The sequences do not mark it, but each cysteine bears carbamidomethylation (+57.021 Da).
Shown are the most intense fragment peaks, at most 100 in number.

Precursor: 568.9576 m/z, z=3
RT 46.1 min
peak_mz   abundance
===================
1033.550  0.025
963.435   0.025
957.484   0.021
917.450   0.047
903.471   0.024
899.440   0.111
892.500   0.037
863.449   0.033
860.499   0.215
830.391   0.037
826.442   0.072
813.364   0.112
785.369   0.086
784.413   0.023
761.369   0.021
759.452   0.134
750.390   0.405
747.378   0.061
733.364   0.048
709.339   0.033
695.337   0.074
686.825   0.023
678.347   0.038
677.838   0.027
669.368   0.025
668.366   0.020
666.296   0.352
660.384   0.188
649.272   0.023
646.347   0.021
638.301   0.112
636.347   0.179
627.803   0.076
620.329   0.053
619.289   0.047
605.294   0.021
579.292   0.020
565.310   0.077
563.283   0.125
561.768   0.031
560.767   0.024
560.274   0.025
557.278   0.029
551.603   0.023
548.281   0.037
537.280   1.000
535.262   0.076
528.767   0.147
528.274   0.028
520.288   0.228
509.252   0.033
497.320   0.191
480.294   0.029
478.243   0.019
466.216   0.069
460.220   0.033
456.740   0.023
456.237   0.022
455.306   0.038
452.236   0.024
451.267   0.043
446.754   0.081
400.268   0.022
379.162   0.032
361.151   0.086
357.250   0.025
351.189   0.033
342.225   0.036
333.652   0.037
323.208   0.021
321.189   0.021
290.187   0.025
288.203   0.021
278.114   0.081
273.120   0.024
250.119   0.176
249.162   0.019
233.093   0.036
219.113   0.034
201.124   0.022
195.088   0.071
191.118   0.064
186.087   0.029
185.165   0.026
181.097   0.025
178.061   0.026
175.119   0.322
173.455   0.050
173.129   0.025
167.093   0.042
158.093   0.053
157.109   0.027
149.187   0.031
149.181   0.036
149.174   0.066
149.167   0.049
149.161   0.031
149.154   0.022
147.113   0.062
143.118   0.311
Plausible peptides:
- GHRDAEFK(me)NANYLR, fairly confident, 90%
PTMs: methylation on K8; Calculated monoisotopic mass: 1703.8492 Da; Precursor error: +1.0 ppm; Backbone bonds with an ion: 11 of 13; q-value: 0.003; Source protein: Autotransporter domain-containing protein (HMPREF0397_1414, D5RDX9); Protein positions: 617-630; Species: Fusobacterium nucleatum; Precursor neutral mass: 1703.851 Da; Stretches of unproven order: G1-H2, A5-E6
Marked peaks:
mz,ion
157.109,y1-H2O
158.093,y1-NH3
167.093,a2
175.119,y1
195.088,b2
288.203,y2
333.652,b6 2+
351.189,b3
446.754,y7 2+
451.267,y3
466.216,b4
478.243,b8 2+
520.288,y8 2+
535.262,b9 2+
548.281,y4-NH3
563.283,precursor-NH3 3+
565.310,y4
619.289,b11-NH3 2+
620.329,y10 2+
627.803,b11 2+
636.347,y5
638.301,a6
649.272,b6-NH3
666.296,b6
677.838,y11 2+
709.339,b12 2+
733.364,y6-NH3
747.378,y12-NH3 2+
750.390,y6
785.369,a7
813.364,b7
892.500,y7

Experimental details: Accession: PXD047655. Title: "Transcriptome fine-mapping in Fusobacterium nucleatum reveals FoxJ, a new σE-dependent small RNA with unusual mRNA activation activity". The sample was prepared from Fusobacterium nucleatum subsp. nucleatum ATCC 23726. Recorded for this sample: strain: ATCC 23726; material: cells; genome: NZ_CP028109.1. The proteins had been digested by trypsin. Run on Orbitrap Fusion, fragmented with HCD.